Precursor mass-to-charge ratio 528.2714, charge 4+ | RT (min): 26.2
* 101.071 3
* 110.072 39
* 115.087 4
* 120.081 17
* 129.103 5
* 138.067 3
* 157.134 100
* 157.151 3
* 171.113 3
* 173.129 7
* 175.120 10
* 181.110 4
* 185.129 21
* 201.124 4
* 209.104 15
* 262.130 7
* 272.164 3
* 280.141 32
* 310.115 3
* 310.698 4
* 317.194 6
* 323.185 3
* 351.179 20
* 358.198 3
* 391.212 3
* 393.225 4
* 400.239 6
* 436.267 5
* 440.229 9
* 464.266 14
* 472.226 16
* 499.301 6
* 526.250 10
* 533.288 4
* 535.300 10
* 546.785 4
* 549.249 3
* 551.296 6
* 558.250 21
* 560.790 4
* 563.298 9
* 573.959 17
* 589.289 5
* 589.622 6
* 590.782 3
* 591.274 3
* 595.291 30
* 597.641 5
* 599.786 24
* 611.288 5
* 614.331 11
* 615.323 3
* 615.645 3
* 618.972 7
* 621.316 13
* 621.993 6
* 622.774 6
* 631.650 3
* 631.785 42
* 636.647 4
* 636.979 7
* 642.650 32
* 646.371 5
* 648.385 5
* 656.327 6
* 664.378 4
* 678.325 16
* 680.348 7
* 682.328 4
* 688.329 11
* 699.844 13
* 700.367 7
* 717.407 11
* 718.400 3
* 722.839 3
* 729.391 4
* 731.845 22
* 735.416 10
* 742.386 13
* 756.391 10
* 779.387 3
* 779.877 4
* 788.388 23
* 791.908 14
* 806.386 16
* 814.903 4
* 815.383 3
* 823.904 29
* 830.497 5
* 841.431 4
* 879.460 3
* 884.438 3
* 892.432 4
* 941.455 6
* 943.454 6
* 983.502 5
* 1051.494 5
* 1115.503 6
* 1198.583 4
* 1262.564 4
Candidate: AIAAHALSIFGDHQDVM[Oxidation]AAR (very strong, 99%)
Chemical formula: C91H144N28O28S | Monoisotopic mass: 2109.0426 Da | Mass error: +6.6 ppm | Explained intensity: 75% | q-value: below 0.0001 | From protein: Pyruvate:ferredoxin oxidoreductase (poR, Q726T1) | Protein positions: 115-134
Fragment annotation:
mz,ion
101.071,imm(Q)
110.072,imm(H)
120.081,imm(F)
157.134,a2
173.129,internal LS-CO
175.120,y1
181.110,internal AH-CO
185.129,b2
201.124,internal LS
209.104,internal AH
280.141,internal AAH
310.115,internal GDH
317.194,y3
351.179,internal AAHA
393.225,internal IAAH
436.267,a5
440.229,y8-CH4SO++
464.266,b5
472.226,y8++
499.301,y5-CH4SO
526.250,y10-CH4SO++
535.300,b6
549.249,y10-H2O++
558.250,y10++
563.298,y5
595.291,y16+++
599.786,y11-CH4SO++
614.331,y6-CH4SO
618.972,y17+++
622.774,y11-H2O++
631.785,y11++
642.650,y18+++
648.385,b7
656.327,y12-CH4SO++
678.325,y6
680.348,y19+++
688.329,y12++
699.844,y13-CH4SO++
717.407,b8-H2O
722.839,y13-H2O++
731.845,y13++
735.416,b8
742.386,y7-CH4SO
756.391,y14-CH4SO++
779.387,y14-H2O++
779.877,y14-NH3++
788.388,y14++
806.386,y7
815.383,y15-NH3++
830.497,b9-H2O
892.432,y16++
943.454,y8
1051.494,y10-CH4SO
1115.503,y10
1262.564,y11

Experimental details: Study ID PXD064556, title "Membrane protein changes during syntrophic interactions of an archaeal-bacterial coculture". Species listed for the study: Nitratidesulfovibrio vulgaris str. Hildenborough and Methanococcus maripaludis S2. Sample conditions: material: whole cells; medium: CCMA medium, anaerobic, 37 °C; time: stationary phase. The peptides come from proteins digested with trypsin. These are HCD spectra acquired on Orbitrap Exploris 480.